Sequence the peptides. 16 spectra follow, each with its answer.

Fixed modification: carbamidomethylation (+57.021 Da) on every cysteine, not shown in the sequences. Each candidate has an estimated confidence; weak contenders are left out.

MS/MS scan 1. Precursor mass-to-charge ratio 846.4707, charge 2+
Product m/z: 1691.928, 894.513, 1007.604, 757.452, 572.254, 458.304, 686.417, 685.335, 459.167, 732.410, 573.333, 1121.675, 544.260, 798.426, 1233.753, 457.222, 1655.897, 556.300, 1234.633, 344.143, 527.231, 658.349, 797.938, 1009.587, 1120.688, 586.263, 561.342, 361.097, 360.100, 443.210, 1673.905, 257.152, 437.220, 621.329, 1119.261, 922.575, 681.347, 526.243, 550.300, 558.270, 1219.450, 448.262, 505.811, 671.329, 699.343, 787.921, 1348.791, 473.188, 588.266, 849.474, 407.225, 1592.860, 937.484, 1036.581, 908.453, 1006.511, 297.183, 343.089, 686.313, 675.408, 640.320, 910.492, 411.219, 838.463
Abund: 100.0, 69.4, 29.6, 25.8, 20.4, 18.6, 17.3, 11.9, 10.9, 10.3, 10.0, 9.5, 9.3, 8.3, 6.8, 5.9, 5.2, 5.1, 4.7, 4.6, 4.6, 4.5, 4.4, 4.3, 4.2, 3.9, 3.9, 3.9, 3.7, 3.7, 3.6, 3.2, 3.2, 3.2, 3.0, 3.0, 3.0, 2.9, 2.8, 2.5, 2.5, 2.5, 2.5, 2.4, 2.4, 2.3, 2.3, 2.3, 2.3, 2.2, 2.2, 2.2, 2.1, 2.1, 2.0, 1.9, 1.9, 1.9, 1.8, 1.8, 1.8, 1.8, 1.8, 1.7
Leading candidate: VEDDLLIHALDLAVR
How sure: very strong, 99%
Calculated mass: 1690.9254 Da
Intensity explained: 76%
Residues the ladder does not order: L12-R15
Ion assignments: 1691.928 precursor, 894.513 y8, 1007.604 y9, 757.452 y7, 572.254 b5, 458.304 y4, 686.417 y6, 685.335 b6, 459.167 b4, 732.410 y13^2+, 573.333 y5, 544.260 a5, 798.426 b7, 1233.753 y11, 556.300 y5-17, 1234.633 b11, 344.143 b3, 1120.688 y10, 360.100 internal-EDD, 787.921 y14-18^2+, 1348.791 y12, 473.188 internal-EDDL, 1592.860 y14, 1006.511 b9

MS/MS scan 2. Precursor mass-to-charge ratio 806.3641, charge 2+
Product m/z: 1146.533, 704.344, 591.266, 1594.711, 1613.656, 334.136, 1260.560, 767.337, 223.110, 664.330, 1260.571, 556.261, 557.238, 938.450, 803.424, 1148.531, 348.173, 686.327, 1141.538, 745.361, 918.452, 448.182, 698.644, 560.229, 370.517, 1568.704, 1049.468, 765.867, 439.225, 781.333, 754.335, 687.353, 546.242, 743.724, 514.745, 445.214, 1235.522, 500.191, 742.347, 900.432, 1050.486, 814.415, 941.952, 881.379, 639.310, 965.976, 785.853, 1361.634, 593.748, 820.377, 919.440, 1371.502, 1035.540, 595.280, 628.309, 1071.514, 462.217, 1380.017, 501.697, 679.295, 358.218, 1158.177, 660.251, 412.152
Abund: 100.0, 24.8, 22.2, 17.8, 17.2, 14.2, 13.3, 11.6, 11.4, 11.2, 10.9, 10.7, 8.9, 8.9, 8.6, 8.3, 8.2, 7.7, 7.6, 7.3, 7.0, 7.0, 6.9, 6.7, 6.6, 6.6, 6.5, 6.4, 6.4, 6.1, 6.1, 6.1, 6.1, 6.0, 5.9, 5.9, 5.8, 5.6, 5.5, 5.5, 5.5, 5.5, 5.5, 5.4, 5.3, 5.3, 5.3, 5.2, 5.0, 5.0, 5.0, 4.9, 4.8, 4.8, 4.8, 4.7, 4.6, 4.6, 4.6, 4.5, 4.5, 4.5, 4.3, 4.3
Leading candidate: SYTNPMDVLEGEEK
How sure: very strong, 99%
Calculated mass: 1610.7134 Da
Intensity explained: 42%
Residues the ladder does not order: S1-Y2, G11-K14
Ion assignments: 1146.533 y10, 704.344 y6, 591.266 y5, 334.136 b3-18, 223.110 a2, 1260.571 y11, 803.424 y7, 686.327 y6-18, 918.452 y8, 448.182 b4-18, 1049.468 y9, 754.335 y13-17^2+, 900.432 y8-18, 1361.634 y12, 462.217 y4

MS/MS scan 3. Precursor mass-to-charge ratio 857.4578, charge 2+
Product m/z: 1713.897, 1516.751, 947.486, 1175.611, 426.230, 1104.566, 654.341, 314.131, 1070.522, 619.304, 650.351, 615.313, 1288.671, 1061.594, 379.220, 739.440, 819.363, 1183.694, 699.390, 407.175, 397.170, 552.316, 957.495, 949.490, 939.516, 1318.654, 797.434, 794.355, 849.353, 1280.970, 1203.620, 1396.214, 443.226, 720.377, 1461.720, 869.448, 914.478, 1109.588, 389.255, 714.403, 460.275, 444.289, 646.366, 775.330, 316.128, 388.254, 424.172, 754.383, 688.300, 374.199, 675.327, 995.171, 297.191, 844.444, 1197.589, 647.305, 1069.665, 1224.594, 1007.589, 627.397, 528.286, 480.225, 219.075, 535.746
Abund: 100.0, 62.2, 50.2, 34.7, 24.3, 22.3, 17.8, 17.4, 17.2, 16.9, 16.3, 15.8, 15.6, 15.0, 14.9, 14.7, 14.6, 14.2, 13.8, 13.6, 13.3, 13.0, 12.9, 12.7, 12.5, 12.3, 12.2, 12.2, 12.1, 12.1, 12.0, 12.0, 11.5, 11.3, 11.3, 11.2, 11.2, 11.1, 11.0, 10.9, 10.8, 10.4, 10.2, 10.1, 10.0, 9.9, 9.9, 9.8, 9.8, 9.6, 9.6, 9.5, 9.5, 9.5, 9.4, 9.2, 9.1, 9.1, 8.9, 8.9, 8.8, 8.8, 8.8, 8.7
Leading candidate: TPVQLDLGDMLAALEK
How sure: strong, 90%
Calculated mass: 1712.9019 Da
Intensity explained: 28%
Residues the ladder does not order: T1-Q4, G8-M10, L11-A12, A13-K16
Ion assignments: 1713.897 precursor, 947.486 y9, 1175.611 y11, 426.230 b4, 654.341 b6, 1070.522 b10, 1288.671 y12, 460.275 y4

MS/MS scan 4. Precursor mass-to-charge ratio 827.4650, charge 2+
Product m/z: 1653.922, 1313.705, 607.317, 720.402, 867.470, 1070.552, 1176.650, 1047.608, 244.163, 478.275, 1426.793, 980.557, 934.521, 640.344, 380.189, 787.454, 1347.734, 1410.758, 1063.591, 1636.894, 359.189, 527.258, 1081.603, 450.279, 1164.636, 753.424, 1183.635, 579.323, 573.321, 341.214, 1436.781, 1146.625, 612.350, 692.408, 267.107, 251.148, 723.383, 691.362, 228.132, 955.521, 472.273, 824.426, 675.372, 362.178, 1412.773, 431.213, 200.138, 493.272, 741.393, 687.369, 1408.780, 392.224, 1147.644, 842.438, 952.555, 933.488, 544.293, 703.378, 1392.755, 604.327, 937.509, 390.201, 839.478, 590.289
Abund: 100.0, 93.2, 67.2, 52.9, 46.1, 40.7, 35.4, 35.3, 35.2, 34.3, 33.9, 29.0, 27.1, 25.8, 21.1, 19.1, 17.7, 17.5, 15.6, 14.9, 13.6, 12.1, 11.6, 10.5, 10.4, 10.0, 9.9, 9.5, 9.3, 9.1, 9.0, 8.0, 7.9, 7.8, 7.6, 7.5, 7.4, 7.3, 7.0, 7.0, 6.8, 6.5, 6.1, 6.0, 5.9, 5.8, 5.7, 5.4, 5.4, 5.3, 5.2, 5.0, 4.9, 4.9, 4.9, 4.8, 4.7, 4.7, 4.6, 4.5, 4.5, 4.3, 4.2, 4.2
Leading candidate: NIIHELFLTTLDPK
How sure: very strong, 99%
Calculated mass: 1652.9138 Da
Intensity explained: 79%
Residues the ladder does not order: N1-I2, P13-K14
Ion assignments: 1653.922 precursor, 1313.705 y11, 607.317 b5, 720.402 b6, 867.470 b7, 1176.650 y10, 1047.608 y9, 244.163 y2, 478.275 b4, 1426.793 y12, 980.557 b8, 934.521 y8, 380.189 internal-IHE, 787.454 y7, 1410.758 b12, 1063.591 b9-18, 359.189 y3, 527.258 internal-HELF, 1081.603 b9, 450.279 a4, 1164.636 b10-18, 579.323 a5, 573.321 y5, 341.214 b3, 692.408 a6, 267.107 internal-HE, 251.148 internal-IH, 228.132 b2, 472.273 y4, 362.178 internal-IHE-18, 431.213 internal-TTLD, 200.138 a2, 493.272 internal-IIHE, 1408.780 y12-18, 952.555 a8, 703.378 b6-17, 1392.755 b12-18, 390.201 internal-ELF, 839.478 a7, 590.289 b5-17

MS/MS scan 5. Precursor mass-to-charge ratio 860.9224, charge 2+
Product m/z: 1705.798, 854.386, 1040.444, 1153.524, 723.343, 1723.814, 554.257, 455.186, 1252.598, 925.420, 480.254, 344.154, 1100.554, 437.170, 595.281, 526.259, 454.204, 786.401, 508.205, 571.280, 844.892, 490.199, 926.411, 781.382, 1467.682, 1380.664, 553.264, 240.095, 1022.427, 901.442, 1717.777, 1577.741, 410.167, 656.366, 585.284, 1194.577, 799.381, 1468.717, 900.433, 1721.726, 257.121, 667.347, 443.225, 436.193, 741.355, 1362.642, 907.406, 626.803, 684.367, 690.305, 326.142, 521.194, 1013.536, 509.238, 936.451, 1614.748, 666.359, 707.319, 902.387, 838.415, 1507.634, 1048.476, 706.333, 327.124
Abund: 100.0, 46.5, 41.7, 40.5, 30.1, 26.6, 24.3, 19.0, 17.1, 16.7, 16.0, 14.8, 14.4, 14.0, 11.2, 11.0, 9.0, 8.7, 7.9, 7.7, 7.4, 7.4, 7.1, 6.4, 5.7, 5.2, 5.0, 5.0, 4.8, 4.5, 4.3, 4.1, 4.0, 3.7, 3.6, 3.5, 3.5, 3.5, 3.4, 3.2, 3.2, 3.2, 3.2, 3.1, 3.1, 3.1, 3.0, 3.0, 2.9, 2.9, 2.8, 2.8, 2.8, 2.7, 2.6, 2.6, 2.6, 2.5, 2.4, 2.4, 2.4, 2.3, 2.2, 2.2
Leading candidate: GTYDAISLNPDNAIEK
How sure: strong, 90%
Calculated mass: 1719.8315 Da
Intensity explained: 10%
Residues the ladder does not order: G1-D4, P10-K16
Ion assignments: 1100.554 y10, 437.170 b4, 786.401 y7, 508.205 b5, 490.199 b5-18, 900.433 y8, 690.305 b7-18, 1013.536 y9

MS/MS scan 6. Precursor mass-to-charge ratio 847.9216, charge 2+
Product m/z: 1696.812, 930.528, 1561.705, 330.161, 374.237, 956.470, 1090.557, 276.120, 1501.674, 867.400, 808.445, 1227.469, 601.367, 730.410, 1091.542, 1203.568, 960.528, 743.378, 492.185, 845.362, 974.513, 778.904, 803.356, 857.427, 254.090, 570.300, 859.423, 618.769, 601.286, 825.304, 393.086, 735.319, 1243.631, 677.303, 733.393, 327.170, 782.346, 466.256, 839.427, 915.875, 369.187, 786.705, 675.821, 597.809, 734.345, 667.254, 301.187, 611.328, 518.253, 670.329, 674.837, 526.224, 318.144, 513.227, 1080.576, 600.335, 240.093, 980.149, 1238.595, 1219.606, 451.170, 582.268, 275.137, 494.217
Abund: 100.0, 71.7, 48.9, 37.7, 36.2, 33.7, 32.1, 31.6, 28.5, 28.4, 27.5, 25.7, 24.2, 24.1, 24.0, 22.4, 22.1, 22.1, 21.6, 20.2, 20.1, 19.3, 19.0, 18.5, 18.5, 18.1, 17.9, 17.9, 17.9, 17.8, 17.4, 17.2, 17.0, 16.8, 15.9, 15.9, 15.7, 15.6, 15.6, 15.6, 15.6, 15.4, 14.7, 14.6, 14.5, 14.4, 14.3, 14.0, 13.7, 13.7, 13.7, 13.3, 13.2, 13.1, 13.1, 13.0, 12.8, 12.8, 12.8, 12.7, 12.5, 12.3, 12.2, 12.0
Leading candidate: ISEFQCSIENLQVK
How sure: strong, 90%
Calculated mass: 1693.8345 Da
Intensity explained: 15%
Residues the ladder does not order: I1-Q5, S7-I8, N10-L11, Q12-K14
Ion assignments: 930.528 y8, 374.237 y3, 1090.557 y9, 601.367 y5, 730.410 y6, 674.837 y11-17^2+

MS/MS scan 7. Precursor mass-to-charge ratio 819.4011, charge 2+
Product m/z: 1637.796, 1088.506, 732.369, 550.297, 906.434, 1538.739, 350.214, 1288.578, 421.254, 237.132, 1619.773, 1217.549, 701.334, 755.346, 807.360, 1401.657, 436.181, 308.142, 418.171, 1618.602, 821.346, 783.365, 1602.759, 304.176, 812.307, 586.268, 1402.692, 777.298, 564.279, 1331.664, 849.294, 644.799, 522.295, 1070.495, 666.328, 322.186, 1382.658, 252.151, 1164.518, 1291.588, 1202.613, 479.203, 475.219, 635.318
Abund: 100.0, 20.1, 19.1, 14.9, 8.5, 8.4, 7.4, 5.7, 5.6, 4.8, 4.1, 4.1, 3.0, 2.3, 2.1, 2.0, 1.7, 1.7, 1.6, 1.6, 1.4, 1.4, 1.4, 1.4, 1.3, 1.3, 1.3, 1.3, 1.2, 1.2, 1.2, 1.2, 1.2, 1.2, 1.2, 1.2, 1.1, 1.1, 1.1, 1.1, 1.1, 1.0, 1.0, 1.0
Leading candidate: VHLAEPSGDPAKECK
How sure: very strong, 99%
Calculated mass: 1636.7879 Da
Intensity explained: 87%
Residues the ladder does not order: P6-D9, C14-K15
Ion assignments: 1637.796 precursor, 1088.506 y10, 732.369 y6, 550.297 b5, 906.434 b9, 1538.739 y14, 350.214 b3, 1288.578 y12, 421.254 b4, 237.132 b2, 1217.549 y11, 701.334 y13^2+, 1401.657 y13, 436.181 y3, 418.171 y3-18, 564.279 y4, 1331.664 b13, 644.799 y12^2+, 1070.495 y10-18, 666.328 b13^2+, 322.186 internal-HLA, 1202.613 b12, 635.318 y5

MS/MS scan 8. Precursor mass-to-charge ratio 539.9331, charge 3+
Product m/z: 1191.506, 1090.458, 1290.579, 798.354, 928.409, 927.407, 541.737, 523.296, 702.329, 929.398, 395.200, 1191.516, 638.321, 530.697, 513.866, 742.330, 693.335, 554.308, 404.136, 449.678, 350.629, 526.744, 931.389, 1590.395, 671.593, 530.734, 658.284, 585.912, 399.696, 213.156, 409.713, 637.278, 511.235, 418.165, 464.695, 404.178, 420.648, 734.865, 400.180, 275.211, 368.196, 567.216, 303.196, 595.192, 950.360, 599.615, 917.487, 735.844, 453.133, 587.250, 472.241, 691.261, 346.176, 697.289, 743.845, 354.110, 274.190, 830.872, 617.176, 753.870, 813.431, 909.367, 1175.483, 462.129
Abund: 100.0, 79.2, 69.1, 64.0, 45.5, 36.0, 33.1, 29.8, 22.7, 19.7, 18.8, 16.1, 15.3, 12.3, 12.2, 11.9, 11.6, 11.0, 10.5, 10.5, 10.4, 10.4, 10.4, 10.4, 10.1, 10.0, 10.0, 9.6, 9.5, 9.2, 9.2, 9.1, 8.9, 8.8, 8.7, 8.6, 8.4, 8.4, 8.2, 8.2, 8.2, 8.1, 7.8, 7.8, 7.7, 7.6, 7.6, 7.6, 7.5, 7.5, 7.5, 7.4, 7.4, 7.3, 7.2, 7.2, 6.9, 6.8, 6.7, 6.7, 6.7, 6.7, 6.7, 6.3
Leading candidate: ITLVTYECDKGYR
How sure: very strong, 99%
Calculated mass: 1616.7868 Da
Intensity explained: 47%
Residues the ladder does not order: I1-T2, G11-R13
Ion assignments: 1191.506 y9, 1090.458 y8, 1290.579 y10, 798.354 y6, 927.407 y7, 523.296 y4, 702.329 y11^2+, 395.200 y3, 638.321 y5, 693.335 y11-18^2+, 637.278 y10-17^2+, 587.250 y9-18^2+, 743.845 y12-18^2+

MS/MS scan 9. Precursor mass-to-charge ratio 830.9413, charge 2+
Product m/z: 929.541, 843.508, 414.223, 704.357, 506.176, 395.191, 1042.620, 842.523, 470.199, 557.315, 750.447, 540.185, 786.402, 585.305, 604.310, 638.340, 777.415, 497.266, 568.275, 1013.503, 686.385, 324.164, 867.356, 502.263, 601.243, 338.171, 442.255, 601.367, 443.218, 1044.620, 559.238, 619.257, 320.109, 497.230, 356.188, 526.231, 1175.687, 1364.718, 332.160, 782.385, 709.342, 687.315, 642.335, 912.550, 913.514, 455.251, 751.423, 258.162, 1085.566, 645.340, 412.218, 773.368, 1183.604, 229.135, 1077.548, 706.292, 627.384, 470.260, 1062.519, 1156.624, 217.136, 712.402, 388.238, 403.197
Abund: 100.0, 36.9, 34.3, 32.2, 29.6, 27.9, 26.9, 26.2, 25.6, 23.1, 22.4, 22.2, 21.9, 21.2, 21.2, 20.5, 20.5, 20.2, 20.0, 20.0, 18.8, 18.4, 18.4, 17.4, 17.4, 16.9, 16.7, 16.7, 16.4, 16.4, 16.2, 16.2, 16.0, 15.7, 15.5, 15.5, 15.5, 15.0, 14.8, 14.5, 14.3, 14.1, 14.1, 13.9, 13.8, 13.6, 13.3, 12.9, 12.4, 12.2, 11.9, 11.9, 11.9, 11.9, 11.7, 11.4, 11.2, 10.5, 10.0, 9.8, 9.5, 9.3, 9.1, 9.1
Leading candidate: GELGMMLSLQNVIQK
How sure: strong, 90%
Calculated mass: 1659.8688 Da
Intensity explained: 17%
Residues the ladder does not order: G1-M6, S8-Q10, N11-K15
Ion assignments: 929.541 y8, 1042.620 y9, 601.243 b6-18, 601.367 y5, 619.257 b6, 320.109 internal-GMM, 712.402 y6-17

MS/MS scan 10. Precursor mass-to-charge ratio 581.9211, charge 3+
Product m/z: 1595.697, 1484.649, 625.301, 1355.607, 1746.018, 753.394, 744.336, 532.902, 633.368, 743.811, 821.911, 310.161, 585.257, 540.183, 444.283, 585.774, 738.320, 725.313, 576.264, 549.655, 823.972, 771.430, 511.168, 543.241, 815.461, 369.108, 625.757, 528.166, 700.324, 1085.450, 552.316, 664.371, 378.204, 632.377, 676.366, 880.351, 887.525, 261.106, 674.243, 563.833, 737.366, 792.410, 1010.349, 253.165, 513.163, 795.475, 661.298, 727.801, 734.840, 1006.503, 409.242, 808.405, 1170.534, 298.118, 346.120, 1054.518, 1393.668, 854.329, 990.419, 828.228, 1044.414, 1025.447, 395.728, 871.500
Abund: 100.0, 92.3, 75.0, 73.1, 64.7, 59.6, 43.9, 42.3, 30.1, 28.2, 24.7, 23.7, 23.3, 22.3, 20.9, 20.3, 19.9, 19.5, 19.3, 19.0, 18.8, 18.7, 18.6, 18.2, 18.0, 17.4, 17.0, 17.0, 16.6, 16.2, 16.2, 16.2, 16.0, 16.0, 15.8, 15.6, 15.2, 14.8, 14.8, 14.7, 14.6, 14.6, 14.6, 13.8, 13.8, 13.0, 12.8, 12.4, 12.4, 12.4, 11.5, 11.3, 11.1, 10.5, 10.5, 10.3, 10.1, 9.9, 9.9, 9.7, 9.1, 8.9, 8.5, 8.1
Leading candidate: MQEWDDWKDTHPR
How sure: strong, 90%
Calculated mass: 1742.7471 Da
Intensity explained: 31%
Residues the ladder does not order: M1-Q2, W4-D5, D6-W7, D9-R13
Ion assignments: 1595.697 y12-17, 1484.649 y11, 625.301 y5, 1355.607 y10, 753.394 y6, 576.264 y9-18^2+, 727.801 b11-18^2+, 1054.518 y8

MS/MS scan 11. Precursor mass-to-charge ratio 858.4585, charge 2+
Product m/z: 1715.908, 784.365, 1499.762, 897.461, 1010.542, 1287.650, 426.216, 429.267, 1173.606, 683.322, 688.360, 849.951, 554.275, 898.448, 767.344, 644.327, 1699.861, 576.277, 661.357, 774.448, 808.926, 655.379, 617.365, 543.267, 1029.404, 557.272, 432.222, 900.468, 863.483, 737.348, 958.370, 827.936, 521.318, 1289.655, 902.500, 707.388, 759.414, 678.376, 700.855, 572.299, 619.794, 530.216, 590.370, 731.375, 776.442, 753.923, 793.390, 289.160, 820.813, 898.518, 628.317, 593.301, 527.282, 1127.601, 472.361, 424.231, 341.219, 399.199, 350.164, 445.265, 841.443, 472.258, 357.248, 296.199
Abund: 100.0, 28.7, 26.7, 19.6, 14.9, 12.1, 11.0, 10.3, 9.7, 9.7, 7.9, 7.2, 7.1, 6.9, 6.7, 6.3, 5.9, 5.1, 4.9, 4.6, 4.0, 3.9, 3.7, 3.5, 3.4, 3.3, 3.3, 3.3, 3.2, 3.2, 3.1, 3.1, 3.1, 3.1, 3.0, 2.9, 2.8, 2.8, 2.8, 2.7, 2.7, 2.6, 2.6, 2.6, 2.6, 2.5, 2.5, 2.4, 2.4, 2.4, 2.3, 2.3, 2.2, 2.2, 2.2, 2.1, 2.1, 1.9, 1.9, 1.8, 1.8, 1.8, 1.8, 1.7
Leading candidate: TTLLNYILTEQHNR
How sure: very strong, 99%
Calculated mass: 1714.9002 Da
Intensity explained: 61%
Residues the ladder does not order: T1-L3, N13-R14
Ion assignments: 1715.908 precursor, 784.365 y6, 897.461 y7, 1010.542 y8, 1287.650 y10, 426.216 y3, 429.267 b4, 1173.606 y9, 683.322 y5, 688.360 b6-18, 849.951 precursor-17^2+, 554.275 y4, 767.344 y6-17, 644.327 y10^2+, 700.855 y11^2+, 289.160 y2, 341.219 internal-LLN

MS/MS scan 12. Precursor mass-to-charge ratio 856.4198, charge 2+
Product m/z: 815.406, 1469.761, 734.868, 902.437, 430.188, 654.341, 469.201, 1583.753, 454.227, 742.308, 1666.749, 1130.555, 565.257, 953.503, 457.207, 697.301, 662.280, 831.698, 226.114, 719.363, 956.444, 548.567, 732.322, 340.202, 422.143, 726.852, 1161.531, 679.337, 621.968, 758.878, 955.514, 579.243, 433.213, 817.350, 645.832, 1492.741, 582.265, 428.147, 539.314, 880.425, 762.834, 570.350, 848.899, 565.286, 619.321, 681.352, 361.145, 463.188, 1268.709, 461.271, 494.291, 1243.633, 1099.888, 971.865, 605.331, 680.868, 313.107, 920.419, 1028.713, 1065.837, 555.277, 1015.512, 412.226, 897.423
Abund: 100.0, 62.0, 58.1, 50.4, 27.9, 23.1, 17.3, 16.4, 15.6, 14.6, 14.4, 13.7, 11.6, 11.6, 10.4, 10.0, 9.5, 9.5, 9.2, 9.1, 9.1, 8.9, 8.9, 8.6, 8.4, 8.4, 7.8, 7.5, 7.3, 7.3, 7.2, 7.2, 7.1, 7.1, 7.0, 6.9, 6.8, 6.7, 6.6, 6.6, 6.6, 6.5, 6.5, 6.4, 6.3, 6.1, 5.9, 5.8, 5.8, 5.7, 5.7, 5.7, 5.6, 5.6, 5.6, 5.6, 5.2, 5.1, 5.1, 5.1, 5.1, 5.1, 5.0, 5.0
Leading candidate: ENPQLDISPPCLGGSK
How sure: strong, 90%
Calculated mass: 1710.8247 Da
Intensity explained: 42%
Residues the ladder does not order: E1-N2, P3-Q4, P9-C11, L12-K16
Ion assignments: 815.406 y8, 734.868 y14^2+, 902.437 y9, 654.341 internal-PQLDIS, 469.201 b4, 454.227 internal-PQLD, 1130.555 y11, 565.257 b5-17, 697.301 b6, 582.265 internal-PPCLGG, 461.271 y5, 1243.633 y12, 1015.512 y10, 897.423 b8

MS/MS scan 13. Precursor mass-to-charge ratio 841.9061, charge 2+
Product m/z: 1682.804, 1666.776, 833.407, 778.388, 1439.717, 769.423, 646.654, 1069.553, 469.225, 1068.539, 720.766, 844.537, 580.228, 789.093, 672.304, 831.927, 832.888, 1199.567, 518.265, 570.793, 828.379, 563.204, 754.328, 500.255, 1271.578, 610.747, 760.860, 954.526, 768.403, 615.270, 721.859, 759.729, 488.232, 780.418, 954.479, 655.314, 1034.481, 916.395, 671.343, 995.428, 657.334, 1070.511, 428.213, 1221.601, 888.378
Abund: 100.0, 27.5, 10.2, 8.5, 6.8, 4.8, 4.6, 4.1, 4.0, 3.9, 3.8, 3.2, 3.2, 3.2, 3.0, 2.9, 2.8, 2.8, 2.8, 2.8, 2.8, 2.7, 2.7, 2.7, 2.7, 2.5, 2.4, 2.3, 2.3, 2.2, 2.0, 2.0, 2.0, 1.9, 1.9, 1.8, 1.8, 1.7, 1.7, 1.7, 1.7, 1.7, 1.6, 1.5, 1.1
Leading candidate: QDNKENWLHSQQR
How sure: strong, 90%
Calculated mass: 1681.7921 Da
Intensity explained: 12%
Residues the ladder does not order: Q1-D2, N3-E5, S10-R13
Ion assignments: 1439.717 y11, 469.225 y7-17^2+, 1068.539 y8, 832.888 precursor-18^2+, 518.265 y4, 500.255 y4-18, 768.403 y6, 615.270 b5, 954.479 y7, 655.314 y5

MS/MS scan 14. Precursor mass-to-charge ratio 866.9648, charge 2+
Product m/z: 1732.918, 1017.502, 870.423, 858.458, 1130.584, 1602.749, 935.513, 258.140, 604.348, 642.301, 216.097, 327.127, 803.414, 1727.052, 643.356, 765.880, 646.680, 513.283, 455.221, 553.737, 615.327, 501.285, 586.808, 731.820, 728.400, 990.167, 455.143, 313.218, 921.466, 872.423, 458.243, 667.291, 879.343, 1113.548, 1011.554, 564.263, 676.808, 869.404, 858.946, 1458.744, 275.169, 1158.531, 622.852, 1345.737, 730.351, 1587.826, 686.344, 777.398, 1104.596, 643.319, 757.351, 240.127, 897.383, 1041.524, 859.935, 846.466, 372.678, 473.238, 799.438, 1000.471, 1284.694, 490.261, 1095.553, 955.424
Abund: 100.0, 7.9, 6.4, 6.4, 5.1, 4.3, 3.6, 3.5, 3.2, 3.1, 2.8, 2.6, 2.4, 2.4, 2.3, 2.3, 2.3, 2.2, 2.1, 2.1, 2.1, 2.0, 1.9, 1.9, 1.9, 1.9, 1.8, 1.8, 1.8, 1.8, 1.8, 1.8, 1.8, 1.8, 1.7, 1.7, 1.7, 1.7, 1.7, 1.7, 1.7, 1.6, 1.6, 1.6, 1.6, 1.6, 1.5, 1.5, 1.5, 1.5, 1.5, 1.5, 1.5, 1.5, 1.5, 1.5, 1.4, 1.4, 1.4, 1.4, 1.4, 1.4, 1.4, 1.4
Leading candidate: RLDQELDFILSQQK
How sure: strong, 90%
Calculated mass: 1731.9155 Da
Intensity explained: 59%
Residues the ladder does not order: R1-Q4, E5-D7, S11-Q12, Q13-K14
Ion assignments: 1732.918 precursor, 1017.502 b8, 870.423 b7, 858.458 precursor-17^2+, 1130.584 b9, 258.140 y2-17, 513.283 b4, 1113.548 b9-17, 1458.744 b12, 275.169 y2, 846.466 y7-17, 473.238 y4-17, 1000.471 b8-17, 490.261 y4

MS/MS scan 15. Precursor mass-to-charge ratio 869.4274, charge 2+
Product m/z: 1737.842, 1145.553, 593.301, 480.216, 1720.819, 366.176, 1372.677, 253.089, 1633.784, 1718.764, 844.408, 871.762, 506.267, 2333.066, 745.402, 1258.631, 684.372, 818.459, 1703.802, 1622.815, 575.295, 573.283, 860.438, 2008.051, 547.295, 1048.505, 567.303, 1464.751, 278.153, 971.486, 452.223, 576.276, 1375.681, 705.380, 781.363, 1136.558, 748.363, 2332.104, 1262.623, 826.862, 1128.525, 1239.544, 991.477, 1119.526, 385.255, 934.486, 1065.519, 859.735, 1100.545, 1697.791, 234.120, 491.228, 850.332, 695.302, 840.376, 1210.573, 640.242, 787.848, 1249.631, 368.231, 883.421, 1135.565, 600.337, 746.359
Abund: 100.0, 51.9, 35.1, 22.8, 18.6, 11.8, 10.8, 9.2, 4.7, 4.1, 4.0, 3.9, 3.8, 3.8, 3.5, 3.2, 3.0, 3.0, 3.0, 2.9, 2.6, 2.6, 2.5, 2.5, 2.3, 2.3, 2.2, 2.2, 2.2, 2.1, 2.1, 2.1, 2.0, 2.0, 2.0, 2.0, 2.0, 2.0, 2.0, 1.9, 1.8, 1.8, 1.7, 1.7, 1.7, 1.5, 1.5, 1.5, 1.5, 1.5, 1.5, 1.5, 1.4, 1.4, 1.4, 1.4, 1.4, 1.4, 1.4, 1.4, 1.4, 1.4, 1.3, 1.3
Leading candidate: DHINLPGFCGQNPLR
How sure: very strong, 99%
Calculated mass: 1736.8417 Da
Intensity explained: 73%
Residues the ladder does not order: G10-Q11, P13-R15
Ion assignments: 1737.842 precursor, 1145.553 y10, 593.301 b5, 480.216 b4, 366.176 b3, 1372.677 y12, 253.089 b2, 844.408 y7, 1258.631 y11, 684.372 y6, 1622.815 y14, 575.295 b5-18, 573.283 y10^2+, 860.438 precursor-18^2+, 1048.505 y9, 452.223 a4, 576.276 b5-17, 1128.525 y10-17, 1239.544 b11, 991.477 y8, 385.255 y3, 368.231 y3-17

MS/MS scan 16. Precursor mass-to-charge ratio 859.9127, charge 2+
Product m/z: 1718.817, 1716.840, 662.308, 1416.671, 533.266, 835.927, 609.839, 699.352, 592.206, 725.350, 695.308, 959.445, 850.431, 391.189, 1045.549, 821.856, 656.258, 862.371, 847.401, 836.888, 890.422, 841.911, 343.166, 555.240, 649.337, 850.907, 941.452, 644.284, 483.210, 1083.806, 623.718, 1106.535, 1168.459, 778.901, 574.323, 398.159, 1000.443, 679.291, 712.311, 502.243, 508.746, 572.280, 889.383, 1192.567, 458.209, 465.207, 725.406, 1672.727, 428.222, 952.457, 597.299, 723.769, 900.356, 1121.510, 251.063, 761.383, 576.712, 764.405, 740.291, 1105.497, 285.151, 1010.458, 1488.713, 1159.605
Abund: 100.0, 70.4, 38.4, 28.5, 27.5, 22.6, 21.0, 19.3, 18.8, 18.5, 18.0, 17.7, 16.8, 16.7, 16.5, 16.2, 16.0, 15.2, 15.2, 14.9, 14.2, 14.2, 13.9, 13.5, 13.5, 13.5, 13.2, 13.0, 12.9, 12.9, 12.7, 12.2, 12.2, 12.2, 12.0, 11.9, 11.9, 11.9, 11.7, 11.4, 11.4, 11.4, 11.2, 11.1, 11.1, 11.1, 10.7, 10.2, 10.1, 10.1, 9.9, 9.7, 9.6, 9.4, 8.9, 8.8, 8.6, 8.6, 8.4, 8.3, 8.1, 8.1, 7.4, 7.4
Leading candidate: EVGQSLSQEVEAASER
How sure: strong, 90%
Calculated mass: 1717.8119 Da
Intensity explained: 26%
Residues the ladder does not order: E1-L6, S7-Q8, S14-R16
Ion assignments: 1718.817 precursor, 662.308 y6, 1416.671 y13-17, 533.266 y5, 391.189 y3, 890.422 y8, 850.907 precursor-18^2+, 597.299 b6-17, 761.383 y7, 1105.497 y10

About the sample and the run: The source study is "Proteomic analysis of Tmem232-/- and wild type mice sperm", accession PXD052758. Sample species: Mus musculus. Proteins were proteolysed with trypsin. Instrument of acquisition: timsTOF Pro. Processing: isotope clusters collapsed and converted to charge 1; other peaks left as measured.